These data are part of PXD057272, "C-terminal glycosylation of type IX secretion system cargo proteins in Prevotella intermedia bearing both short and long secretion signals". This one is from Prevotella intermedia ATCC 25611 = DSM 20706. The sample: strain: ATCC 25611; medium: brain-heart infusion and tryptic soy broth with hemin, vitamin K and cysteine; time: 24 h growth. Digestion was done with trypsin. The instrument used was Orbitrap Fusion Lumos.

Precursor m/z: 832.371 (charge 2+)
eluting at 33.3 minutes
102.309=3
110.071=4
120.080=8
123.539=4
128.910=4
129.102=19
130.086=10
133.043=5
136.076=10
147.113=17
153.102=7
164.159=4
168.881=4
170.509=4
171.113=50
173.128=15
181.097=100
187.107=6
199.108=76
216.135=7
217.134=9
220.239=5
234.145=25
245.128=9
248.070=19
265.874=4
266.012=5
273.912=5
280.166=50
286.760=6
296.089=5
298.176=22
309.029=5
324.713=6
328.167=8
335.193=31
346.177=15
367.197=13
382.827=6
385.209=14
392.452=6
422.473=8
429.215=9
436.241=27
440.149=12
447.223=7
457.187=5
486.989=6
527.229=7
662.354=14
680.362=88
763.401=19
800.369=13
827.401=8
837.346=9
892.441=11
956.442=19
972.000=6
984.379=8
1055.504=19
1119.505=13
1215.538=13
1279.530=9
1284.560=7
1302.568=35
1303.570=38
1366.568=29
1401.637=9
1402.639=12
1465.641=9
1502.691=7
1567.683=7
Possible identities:
* PTVSC(cam)YEM(ox)PFTTSK	0.99
Monoisotopic mass: 1662.7269 Da; Matched intensity: 87%; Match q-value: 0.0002
Marked peaks: 120.080 (imm. F), 129.102 (y1-H2O), 130.086 (y1-NH3), 133.043 (imm. C(cam)), 136.076 (imm. Y), 147.113 (y1), 171.113 (a2), 181.097 (b2-H2O), 187.107 (int(VS)), 199.108 (b2), 216.135 (y2-H2O), 217.134 (int(PF-CO)), 234.145 (y2), 245.128 (int(PF)), 248.070 (int(SC(cam))), 280.166 (b3-H2O), 298.176 (b3), 328.167 (int(PFT-H2O)), 335.193 (y3), 346.177 (int(PFT)), 367.197 (b4-H2O), 385.209 (b4), 436.241 (y4), 440.149 (int(YEM(ox))), 447.223 (int(PFTT)), 527.229 (b5-H2O), 662.354 (y6-H2O), 680.362 (y6), 763.401 (y7-CH4SO), 800.369 (precursor-CH4SO++), 827.401 (y7), 837.346 (b7), 892.441 (y8-CH4SO), 956.442 (y8), 984.379 (b8), 1055.504 (y9-CH4SO), 1119.505 (y9), 1215.538 (y10-CH4SO), 1279.530 (y10), 1302.568 (y11-CH4SO), 1303.570 (y11-CH4SO M+1), 1366.568 (y11), 1401.637 (y12-CH4SO), 1402.639 (y12-CH4SO M+1), 1465.641 (y12), 1502.691 (y13-CH4SO)